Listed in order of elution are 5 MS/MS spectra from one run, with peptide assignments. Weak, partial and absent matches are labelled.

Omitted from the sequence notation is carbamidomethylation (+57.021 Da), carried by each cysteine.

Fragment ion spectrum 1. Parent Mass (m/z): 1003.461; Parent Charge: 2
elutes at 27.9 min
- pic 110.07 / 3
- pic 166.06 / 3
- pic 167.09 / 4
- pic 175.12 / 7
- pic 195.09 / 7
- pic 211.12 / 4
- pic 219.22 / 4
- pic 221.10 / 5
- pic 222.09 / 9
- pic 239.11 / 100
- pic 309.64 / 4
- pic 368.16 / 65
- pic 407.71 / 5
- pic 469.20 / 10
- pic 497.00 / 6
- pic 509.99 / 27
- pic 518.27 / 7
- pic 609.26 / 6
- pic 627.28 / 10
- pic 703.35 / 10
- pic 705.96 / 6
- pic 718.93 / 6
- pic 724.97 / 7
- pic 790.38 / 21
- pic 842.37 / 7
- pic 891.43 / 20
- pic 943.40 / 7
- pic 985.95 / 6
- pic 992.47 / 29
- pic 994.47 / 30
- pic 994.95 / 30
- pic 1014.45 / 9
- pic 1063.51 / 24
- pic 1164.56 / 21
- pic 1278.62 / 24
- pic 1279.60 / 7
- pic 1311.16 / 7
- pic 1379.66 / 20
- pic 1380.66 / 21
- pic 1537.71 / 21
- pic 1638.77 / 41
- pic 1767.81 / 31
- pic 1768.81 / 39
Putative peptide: THETGTTNTATTSNAGSAQR (confidence 0.99)
Mods: none
Matched intensity: 78%
Bond coverage: 12 of 19
Species: Homo sapiens
Precursor neutral mass: 2004.907 Da
Order taken from the database: T1-H2, G5-T6, T7-N8, N14-A15, G16-Q19
Marked peaks:
- pic 110.07 / 3 = H immonium
- pic 166.06 / 3 = ?
- pic 167.09 / 4 = ?
- pic 175.12 / 7 = y1
- pic 195.09 / 7 = ?
- pic 211.12 / 4 = a2
- pic 219.22 / 4 = ?
- pic 221.10 / 5 = b2-H2O
- pic 222.09 / 9 = ?
- pic 239.11 / 100 = b2
- pic 309.64 / 4 = ?
- pic 368.16 / 65 = b3
- pic 407.71 / 5 = ?
- pic 469.20 / 10 = b4
- pic 497.00 / 6 = ?
- pic 509.99 / 27 = ?
- pic 518.27 / 7 = y5
- pic 609.26 / 6 = b6-H2O
- pic 627.28 / 10 = b6
- pic 703.35 / 10 = y7
- pic 705.96 / 6 = ?
- pic 718.93 / 6 = ?
- pic 724.97 / 7 = ?
- pic 790.38 / 21 = y8
- pic 842.37 / 7 = b8
- pic 891.43 / 20 = y9
- pic 943.40 / 7 = b9
- pic 985.95 / 6 = ?
- pic 992.47 / 29 = y10
- pic 994.47 / 30 = ?
- pic 994.95 / 30 = prec-NH3²⁺
- pic 1014.45 / 9 = b10
- pic 1063.51 / 24 = y11
- pic 1164.56 / 21 = y12
- pic 1278.62 / 24 = ?
- pic 1279.60 / 7 = ?
- pic 1311.16 / 7 = ?
- pic 1379.66 / 20 = y14
- pic 1380.66 / 21 = y14 iso1
- pic 1537.71 / 21 = y16
- pic 1638.77 / 41 = y17
- pic 1767.81 / 31 = y18
- pic 1768.81 / 39 = y18 iso1

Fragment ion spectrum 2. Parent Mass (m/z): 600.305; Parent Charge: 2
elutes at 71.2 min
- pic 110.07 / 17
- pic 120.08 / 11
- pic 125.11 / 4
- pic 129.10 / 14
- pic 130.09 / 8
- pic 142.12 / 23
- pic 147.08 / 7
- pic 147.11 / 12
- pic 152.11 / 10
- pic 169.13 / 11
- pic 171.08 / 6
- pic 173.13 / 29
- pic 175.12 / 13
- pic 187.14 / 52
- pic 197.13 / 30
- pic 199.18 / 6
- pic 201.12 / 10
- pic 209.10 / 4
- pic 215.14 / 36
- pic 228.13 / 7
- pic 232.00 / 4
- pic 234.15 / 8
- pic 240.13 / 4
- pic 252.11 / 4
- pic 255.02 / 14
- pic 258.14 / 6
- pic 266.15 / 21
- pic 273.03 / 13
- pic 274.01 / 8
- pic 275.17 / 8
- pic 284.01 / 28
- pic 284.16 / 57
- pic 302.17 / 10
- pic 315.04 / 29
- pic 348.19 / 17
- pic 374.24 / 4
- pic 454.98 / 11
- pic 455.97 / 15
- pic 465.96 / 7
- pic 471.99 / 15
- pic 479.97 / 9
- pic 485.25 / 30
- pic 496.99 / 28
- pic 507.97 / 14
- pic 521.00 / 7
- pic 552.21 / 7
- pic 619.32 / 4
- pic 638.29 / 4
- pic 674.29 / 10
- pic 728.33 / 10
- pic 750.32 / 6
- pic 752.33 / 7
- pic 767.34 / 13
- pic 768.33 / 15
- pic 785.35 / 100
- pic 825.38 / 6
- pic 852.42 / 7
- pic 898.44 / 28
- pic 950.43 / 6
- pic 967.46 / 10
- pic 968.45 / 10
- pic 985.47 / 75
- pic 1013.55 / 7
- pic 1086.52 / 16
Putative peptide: LTSLGQDHNSK (confidence 0.99)
Mods: none
Matched intensity: 61%
Bond coverage: 9 of 10
Species: Homo sapiens
Precursor neutral mass: 1198.595 Da
Order taken from the database: Q6-D7
Marked peaks:
- pic 110.07 / 17 = H immonium
- pic 120.08 / 11 = ?
- pic 125.11 / 4 = ?
- pic 129.10 / 14 = y1-H2O
- pic 130.09 / 8 = y1-NH3
- pic 142.12 / 23 = ?
- pic 147.08 / 7 = ?
- pic 147.11 / 12 = y1
- pic 152.11 / 10 = ?
- pic 169.13 / 11 = ?
- pic 171.08 / 6 = ?
- pic 173.13 / 29 = internal-SL-CO
- pic 175.12 / 13 = ?
- pic 187.14 / 52 = a2
- pic 197.13 / 30 = b2-H2O
- pic 199.18 / 6 = ?
- pic 201.12 / 10 = internal-SL
- pic 209.10 / 4 = ?
- pic 215.14 / 36 = b2
- pic 228.13 / 7 = ?
- pic 232.00 / 4 = ?
- pic 234.15 / 8 = y2
- pic 240.13 / 4 = internal-SLG-H2O
- pic 252.11 / 4 = internal-HN
- pic 255.02 / 14 = ?
- pic 258.14 / 6 = internal-SLG
- pic 266.15 / 21 = ?
- pic 273.03 / 13 = ?
- pic 274.01 / 8 = ?
- pic 275.17 / 8 = ?
- pic 284.01 / 28 = ?
- pic 284.16 / 57 = b3-H2O
- pic 302.17 / 10 = b3
- pic 315.04 / 29 = ?
- pic 348.19 / 17 = y3
- pic 374.24 / 4 = ?
- pic 454.98 / 11 = ?
- pic 455.97 / 15 = ?
- pic 465.96 / 7 = ?
- pic 471.99 / 15 = ?
- pic 479.97 / 9 = ?
- pic 485.25 / 30 = y4
- pic 496.99 / 28 = ?
- pic 507.97 / 14 = ?
- pic 521.00 / 7 = ?
- pic 552.21 / 7 = ?
- pic 619.32 / 4 = ?
- pic 638.29 / 4 = ?
- pic 674.29 / 10 = ?
- pic 728.33 / 10 = y6
- pic 750.32 / 6 = ?
- pic 752.33 / 7 = ?
- pic 767.34 / 13 = y7-H2O
- pic 768.33 / 15 = y7-NH3
- pic 785.35 / 100 = y7
- pic 825.38 / 6 = ?
- pic 852.42 / 7 = b8
- pic 898.44 / 28 = y8
- pic 950.43 / 6 = ?
- pic 967.46 / 10 = y9-H2O
- pic 968.45 / 10 = y9-NH3
- pic 985.47 / 75 = y9
- pic 1013.55 / 7 = ?
- pic 1086.52 / 16 = y10

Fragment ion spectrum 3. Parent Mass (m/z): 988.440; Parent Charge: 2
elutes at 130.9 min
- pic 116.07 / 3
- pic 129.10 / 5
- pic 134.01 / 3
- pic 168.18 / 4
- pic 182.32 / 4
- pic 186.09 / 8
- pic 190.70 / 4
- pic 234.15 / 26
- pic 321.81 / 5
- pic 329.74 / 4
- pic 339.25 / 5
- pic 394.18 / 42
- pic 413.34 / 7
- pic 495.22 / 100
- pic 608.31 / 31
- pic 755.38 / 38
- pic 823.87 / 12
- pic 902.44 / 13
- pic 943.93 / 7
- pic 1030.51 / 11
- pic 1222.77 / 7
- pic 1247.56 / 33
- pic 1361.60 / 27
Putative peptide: ANSGPSTNGCQFFITCSK (confidence 0.99)
Mods: only the fixed ones
Matched intensity: 86%
Bond coverage: 11 of 17
Species: Homo sapiens
Precursor neutral mass: 1974.865 Da
Order taken from the database: A1-N2, S3-G4, P5-T7, G9-C10, S17-K18
Marked peaks:
- pic 116.07 / 3 = ?
- pic 129.10 / 5 = y1-H2O
- pic 134.01 / 3 = ?
- pic 168.18 / 4 = ?
- pic 182.32 / 4 = ?
- pic 186.09 / 8 = b2
- pic 190.70 / 4 = ?
- pic 234.15 / 26 = y2
- pic 321.81 / 5 = ?
- pic 329.74 / 4 = ?
- pic 339.25 / 5 = ?
- pic 394.18 / 42 = y3
- pic 413.34 / 7 = ?
- pic 495.22 / 100 = y4
- pic 608.31 / 31 = y5
- pic 755.38 / 38 = y6
- pic 823.87 / 12 = y14²⁺
- pic 902.44 / 13 = y7
- pic 943.93 / 7 = ?
- pic 1030.51 / 11 = y8
- pic 1222.77 / 7 = ?
- pic 1247.56 / 33 = y10
- pic 1361.60 / 27 = y11

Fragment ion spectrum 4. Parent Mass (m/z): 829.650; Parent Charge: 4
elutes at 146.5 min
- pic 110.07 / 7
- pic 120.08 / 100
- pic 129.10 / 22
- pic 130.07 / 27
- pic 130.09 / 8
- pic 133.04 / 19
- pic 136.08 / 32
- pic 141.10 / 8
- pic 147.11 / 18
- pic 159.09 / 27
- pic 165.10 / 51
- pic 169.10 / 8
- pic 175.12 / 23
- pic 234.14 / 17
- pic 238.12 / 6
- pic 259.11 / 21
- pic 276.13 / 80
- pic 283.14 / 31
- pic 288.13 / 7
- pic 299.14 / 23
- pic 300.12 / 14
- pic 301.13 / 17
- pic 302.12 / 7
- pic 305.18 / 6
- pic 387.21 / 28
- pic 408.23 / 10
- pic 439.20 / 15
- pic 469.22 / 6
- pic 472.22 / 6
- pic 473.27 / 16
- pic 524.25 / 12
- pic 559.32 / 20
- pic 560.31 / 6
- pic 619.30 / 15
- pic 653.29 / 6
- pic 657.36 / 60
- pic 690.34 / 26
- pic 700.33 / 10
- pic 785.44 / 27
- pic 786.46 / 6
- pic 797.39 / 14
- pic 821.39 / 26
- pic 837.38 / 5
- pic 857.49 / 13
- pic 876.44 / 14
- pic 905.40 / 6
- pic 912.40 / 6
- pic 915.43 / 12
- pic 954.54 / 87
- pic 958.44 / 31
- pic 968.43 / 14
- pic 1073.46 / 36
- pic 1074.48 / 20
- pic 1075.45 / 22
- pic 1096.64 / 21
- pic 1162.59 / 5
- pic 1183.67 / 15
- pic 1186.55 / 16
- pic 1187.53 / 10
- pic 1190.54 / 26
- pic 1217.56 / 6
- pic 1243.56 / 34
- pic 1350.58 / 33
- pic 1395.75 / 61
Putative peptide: FQYVETHGEVCPANWTPDSPTIKPSPAASK with an M+1 precursor (confidence 0.75); alternatively FQYVETHGEVCPAN[+0.9840]WTPDSPTIKPSPAASK (confidence 0.15)
Species: Homo sapiens
Precursor neutral mass: 3314.571 Da (M+1 peak)
Marked peaks (first sequence):
- pic 110.07 / 7 = H immonium
- pic 120.08 / 100 = F immonium
- pic 129.10 / 22 = y1-H2O
- pic 130.07 / 27 = ?
- pic 130.09 / 8 = y1-NH3
- pic 133.04 / 19 = C(cam) immonium
- pic 136.08 / 32 = Y immonium
- pic 141.10 / 8 = internal-PA-CO
- pic 147.11 / 18 = y1
- pic 159.09 / 27 = W immonium
- pic 165.10 / 51 = ?
- pic 169.10 / 8 = internal-PA
- pic 175.12 / 23 = ?
- pic 234.14 / 17 = y2
- pic 238.12 / 6 = ?
- pic 259.11 / 21 = b2-NH3
- pic 276.13 / 80 = b2
- pic 283.14 / 31 = internal-PAN
- pic 288.13 / 7 = internal-WT
- pic 299.14 / 23 = ?
- pic 300.12 / 14 = internal-PDS
- pic 301.13 / 17 = internal-NW
- pic 302.12 / 7 = ?
- pic 305.18 / 6 = y3
- pic 387.21 / 28 = ?
- pic 408.23 / 10 = ?
- pic 439.20 / 15 = b3
- pic 469.22 / 6 = internal-PANW
- pic 472.22 / 6 = ?
- pic 473.27 / 16 = y5
- pic 524.25 / 12 = ?
- pic 559.32 / 20 = ?
- pic 560.31 / 6 = ?
- pic 619.30 / 15 = ?
- pic 653.29 / 6 = ?
- pic 657.36 / 60 = y7
- pic 690.34 / 26 = ?
- pic 700.33 / 10 = ?
- pic 785.44 / 27 = y8
- pic 786.46 / 6 = ?
- pic 797.39 / 14 = ?
- pic 821.39 / 26 = ?
- pic 837.38 / 5 = ?
- pic 857.49 / 13 = ?
- pic 876.44 / 14 = ?
- pic 905.40 / 6 = ?
- pic 912.40 / 6 = ?
- pic 915.43 / 12 = ?
- pic 954.54 / 87 = ?
- pic 958.44 / 31 = ?
- pic 968.43 / 14 = ?
- pic 1073.46 / 36 = b9-H2O
- pic 1074.48 / 20 = ?
- pic 1075.45 / 22 = ?
- pic 1096.64 / 21 = y11
- pic 1162.59 / 5 = ?
- pic 1183.67 / 15 = y12
- pic 1186.55 / 16 = ?
- pic 1187.53 / 10 = ?
- pic 1190.54 / 26 = b10
- pic 1217.56 / 6 = ?
- pic 1243.56 / 34 = ?
- pic 1350.58 / 33 = b11
- pic 1395.75 / 61 = y14

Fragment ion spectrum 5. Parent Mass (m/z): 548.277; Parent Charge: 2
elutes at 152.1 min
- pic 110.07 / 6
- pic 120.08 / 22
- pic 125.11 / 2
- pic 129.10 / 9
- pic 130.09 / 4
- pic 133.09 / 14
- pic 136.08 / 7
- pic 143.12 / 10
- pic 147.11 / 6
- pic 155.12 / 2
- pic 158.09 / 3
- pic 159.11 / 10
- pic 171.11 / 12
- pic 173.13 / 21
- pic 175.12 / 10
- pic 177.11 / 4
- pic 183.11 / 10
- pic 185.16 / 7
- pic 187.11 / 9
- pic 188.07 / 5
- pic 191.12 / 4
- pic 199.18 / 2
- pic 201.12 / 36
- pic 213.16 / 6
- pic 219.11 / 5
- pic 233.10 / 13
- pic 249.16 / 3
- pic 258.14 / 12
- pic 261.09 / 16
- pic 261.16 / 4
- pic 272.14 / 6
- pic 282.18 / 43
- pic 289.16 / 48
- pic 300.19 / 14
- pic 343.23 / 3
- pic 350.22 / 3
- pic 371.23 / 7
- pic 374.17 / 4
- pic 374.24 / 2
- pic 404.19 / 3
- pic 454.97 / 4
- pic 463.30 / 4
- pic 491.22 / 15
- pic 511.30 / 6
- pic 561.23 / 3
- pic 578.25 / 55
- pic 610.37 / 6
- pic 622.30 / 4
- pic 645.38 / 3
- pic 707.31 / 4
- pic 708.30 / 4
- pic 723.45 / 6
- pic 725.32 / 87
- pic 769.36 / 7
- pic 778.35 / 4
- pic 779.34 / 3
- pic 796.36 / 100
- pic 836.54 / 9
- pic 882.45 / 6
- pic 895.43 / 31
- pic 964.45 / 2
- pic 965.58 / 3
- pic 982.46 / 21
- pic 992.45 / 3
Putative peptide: LSVAFSSDNR (confidence 0.99)
Mods: none
Matched intensity: 77%
Bond coverage: 9 of 9
Species: Homo sapiens
Precursor neutral mass: 1094.539 Da
Order taken from the database: none
Marked peaks:
- pic 110.07 / 6 = ?
- pic 120.08 / 22 = F immonium
- pic 125.11 / 2 = ?
- pic 129.10 / 9 = ?
- pic 130.09 / 4 = ?
- pic 133.09 / 14 = ?
- pic 136.08 / 7 = ?
- pic 143.12 / 10 = internal-VA-CO
- pic 147.11 / 6 = ?
- pic 155.12 / 2 = ?
- pic 158.09 / 3 = y1-NH3
- pic 159.11 / 10 = internal-SV-CO
- pic 171.11 / 12 = internal-VA
- pic 173.13 / 21 = a2
- pic 175.12 / 10 = y1
- pic 177.11 / 4 = ?
- pic 183.11 / 10 = b2-H2O
- pic 185.16 / 7 = ?
- pic 187.11 / 9 = internal-SV
- pic 188.07 / 5 = ?
- pic 191.12 / 4 = internal-AF-CO
- pic 199.18 / 2 = ?
- pic 201.12 / 36 = b2
- pic 213.16 / 6 = ?
- pic 219.11 / 5 = internal-AF
- pic 233.10 / 13 = ?
- pic 249.16 / 3 = ?
- pic 258.14 / 12 = internal-SVA
- pic 261.09 / 16 = ?
- pic 261.16 / 4 = ?
- pic 272.14 / 6 = y2-NH3
- pic 282.18 / 43 = b3-H2O
- pic 289.16 / 48 = y2
- pic 300.19 / 14 = b3
- pic 343.23 / 3 = a4
- pic 350.22 / 3 = ?
- pic 371.23 / 7 = b4
- pic 374.17 / 4 = ?
- pic 374.24 / 2 = ?
- pic 404.19 / 3 = y3
- pic 454.97 / 4 = ?
- pic 463.30 / 4 = ?
- pic 491.22 / 15 = y4
- pic 511.30 / 6 = ?
- pic 561.23 / 3 = y5-NH3
- pic 578.25 / 55 = y5
- pic 610.37 / 6 = ?
- pic 622.30 / 4 = ?
- pic 645.38 / 3 = ?
- pic 707.31 / 4 = y6-H2O
- pic 708.30 / 4 = y6-NH3
- pic 723.45 / 6 = ?
- pic 725.32 / 87 = y6
- pic 769.36 / 7 = ?
- pic 778.35 / 4 = y7-H2O
- pic 779.34 / 3 = y7-NH3
- pic 796.36 / 100 = y7
- pic 836.54 / 9 = ?
- pic 882.45 / 6 = ?
- pic 895.43 / 31 = y8
- pic 964.45 / 2 = y9-H2O
- pic 965.58 / 3 = ?
- pic 982.46 / 21 = y9
- pic 992.45 / 3 = ?

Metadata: The origin of the sample is Homo sapiens. Sample conditions: strain: HEK293T; material: cells; method: Q Exactive, data-dependent MS/MS. Frag. method: HCD.